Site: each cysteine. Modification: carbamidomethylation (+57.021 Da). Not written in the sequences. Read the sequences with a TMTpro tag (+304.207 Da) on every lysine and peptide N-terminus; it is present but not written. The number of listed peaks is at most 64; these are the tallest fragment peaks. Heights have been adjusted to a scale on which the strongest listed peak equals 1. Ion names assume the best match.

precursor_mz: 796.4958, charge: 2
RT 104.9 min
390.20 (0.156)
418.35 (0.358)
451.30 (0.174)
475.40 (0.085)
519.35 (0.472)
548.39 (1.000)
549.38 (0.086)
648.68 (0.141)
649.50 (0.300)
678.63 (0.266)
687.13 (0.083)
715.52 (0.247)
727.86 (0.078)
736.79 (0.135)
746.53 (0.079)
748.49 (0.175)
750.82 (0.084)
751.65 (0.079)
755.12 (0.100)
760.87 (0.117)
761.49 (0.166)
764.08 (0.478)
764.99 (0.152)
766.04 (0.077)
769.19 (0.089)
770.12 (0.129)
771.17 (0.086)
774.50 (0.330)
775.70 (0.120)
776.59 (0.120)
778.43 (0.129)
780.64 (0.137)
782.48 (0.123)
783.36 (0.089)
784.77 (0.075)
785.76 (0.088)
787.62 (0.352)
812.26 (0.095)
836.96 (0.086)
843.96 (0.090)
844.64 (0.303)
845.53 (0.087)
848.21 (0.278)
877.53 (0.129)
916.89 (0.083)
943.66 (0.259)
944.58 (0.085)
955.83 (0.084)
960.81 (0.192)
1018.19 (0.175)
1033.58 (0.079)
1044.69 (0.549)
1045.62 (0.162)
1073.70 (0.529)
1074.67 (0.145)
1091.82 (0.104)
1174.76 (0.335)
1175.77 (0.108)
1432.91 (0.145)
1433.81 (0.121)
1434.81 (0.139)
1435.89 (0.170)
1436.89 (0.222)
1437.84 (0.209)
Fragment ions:
- 451.30: y1
- 548.39: y2
- 649.50: y3
- 748.49: y4
- 877.53: y5
- 1073.70: y7
- 1174.76: y8
- 418.35: b1
- 519.35: b2
- 715.52: b4
- 844.64: b5
- 943.66: b6
- 1044.69: b7
- 787.62: precursor-H2O^2+
- 549.38: y2 M+1
- 845.53: b5 M+1
- 944.58: b6 M+1
- 1045.62: b7 M+1
- 1074.67: y7 M+1
- 1175.77: y8 M+1
Best candidate: ITPVEVTPK - 99%
Modifications: only the fixed ones
Elemental formula: C61[13C]14H128N12[15N]4O20
Theoretical neutral mass: 1590.9842 Da
Error: -4.5 ppm
Bond coverage: 7 of 8
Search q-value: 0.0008
Observed mass: 1590.977 Da
Order not shown by the fragments: P3-V4

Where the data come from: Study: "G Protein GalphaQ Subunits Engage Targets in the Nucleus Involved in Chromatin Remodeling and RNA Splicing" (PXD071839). Sample species: Homo sapiens. Recorded for this sample: strain: HEK293A; material: cells; extract: streptavidin pulldown of biotinylated proteins; multiplexed conditions: Galphaq(Q209L)-TurboID, Galphaq(wild type)-TurboID, TurboID-CaaX control. Protease used: trypsin. The instrument was Orbitrap Fusion, and the fragmentation method was CID. Expect fragment mass errors of up to 0.5 m/z.